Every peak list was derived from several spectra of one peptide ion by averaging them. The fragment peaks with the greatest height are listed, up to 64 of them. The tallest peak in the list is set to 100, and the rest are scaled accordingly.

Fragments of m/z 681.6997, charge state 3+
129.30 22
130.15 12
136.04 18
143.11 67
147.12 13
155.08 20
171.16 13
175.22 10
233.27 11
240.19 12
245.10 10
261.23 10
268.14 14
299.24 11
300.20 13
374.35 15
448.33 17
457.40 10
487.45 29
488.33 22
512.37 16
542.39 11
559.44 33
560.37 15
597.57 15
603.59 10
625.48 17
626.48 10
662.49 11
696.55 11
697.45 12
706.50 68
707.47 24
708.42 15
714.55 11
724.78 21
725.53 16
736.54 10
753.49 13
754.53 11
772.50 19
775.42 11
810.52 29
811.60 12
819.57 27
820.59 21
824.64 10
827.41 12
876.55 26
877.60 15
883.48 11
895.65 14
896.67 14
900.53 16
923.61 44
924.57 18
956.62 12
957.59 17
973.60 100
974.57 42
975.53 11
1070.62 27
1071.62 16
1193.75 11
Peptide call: GIQFLHGGIM(+15.99)PGLFANNLK, firm, 99%
Modified residues: oxidation on M10; Molecular formula: C94H147N25O24S; Explained intensity: 57%; Backbone bonds with an ion: 13 of 18; Residues whose order the peaks leave open: G1-I2, F4-H6, F14-A15, N17-L18
Ion assignments: 147.12 (y1+), 374.35 (y3+), 488.33 (y4+), 706.50 (y6+), 819.57 (y7+), 876.55 (y8+), 973.60 (y9+), 487.45 (y9++), 171.16 (b2+), 299.24 (b3+), 696.55 (b6+), 753.49 (b7+), 810.52 (b8+), 923.61 (b9+), 1070.62 (b10+), 956.62 (y9-NH3+), 143.11 (a2+), 542.39 (b5-NH3+ or y5-NH3+), 559.44 (y5+ or b5+), 707.47 (y6+ isotope), 811.60 (b8+ isotope), 877.60 (y8+ isotope), 924.57 (b9+ isotope), 974.57 (y9+ isotope), 1071.62 (b10+ isotope)

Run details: The biological source of the sample is Zea mays. Fragmentation: HCD. Low-resolution MS/MS; allow 0.5 m/z on fragment masses.